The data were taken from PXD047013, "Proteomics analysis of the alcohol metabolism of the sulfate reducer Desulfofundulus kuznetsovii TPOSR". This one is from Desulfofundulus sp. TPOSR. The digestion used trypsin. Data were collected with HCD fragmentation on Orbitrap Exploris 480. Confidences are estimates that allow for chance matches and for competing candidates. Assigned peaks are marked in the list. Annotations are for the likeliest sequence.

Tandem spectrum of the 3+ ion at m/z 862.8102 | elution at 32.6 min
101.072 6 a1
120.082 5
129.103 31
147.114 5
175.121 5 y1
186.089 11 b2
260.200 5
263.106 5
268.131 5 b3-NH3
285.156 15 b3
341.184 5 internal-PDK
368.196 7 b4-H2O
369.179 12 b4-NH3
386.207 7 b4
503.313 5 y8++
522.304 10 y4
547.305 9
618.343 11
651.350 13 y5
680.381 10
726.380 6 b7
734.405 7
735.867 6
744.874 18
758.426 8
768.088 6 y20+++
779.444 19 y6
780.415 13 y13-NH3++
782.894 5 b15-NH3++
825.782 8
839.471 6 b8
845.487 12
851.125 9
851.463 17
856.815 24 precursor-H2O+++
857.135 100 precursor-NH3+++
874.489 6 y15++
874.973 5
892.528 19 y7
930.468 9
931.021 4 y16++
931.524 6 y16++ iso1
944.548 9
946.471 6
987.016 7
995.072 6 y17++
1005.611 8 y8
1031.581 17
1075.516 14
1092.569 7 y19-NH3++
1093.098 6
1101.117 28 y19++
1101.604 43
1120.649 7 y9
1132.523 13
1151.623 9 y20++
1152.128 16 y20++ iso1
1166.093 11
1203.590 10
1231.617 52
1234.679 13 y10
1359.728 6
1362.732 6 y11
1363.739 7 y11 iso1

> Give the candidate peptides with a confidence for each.
QGVTPDKLNGTIQNDILKEYIAR
Assignment confidence: 99%